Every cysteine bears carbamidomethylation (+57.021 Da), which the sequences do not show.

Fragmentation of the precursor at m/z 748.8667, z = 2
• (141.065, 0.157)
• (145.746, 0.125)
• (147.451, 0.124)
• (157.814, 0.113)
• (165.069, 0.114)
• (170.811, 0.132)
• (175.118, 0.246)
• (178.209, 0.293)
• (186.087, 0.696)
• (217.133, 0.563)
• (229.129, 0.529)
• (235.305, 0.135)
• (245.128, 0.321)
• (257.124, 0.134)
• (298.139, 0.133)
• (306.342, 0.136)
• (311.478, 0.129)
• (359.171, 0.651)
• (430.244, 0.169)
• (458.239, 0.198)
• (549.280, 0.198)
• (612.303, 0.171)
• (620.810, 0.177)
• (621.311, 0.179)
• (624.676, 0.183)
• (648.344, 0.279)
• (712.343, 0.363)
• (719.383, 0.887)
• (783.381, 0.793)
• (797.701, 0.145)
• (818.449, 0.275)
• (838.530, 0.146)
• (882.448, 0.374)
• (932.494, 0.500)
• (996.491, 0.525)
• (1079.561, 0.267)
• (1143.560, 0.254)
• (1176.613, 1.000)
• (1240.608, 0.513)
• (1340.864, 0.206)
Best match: AGGAPFNVAYNLM[Oxidation]R (confidence 99%)
Mods: oxidation on M13 | Error: -3.6 ppm | Intensity explained: 72% | Backbone bonds with an ion: 9 of 13 | Observed mass: 1495.719 Da
Assignments: 1176.613 is y10-CH4SO+, 719.383 is y6-CH4SO+, 783.381 is y6+, 186.087 is b3+, 359.171 is int(PFN), 229.129 is a4+, 996.491 is y8+, 1240.608 is y10+, 932.494 is y8-CH4SO+, 882.448 is y7+, 712.343 is y5+, 648.344 is y5-CH4SO+, 818.449 is y7-CH4SO+, 1079.561 is y9-CH4SO+, 1143.560 is y9+, 175.118 is y1+, 549.280 is y4+, 458.239 is int(PFNV), 621.311 is y10++ iso1, 620.810 is y10++, 257.124 is b4+

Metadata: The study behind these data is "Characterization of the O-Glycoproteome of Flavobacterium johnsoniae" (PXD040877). Sample species: Flavobacterium johnsoniae UW101. Sample conditions: strain: UW101; extract: SDS-PAGE gel bands, trypsin digest. Peptides were produced with trypsin as the protease. MS/MS acquired on Orbitrap Fusion Lumos.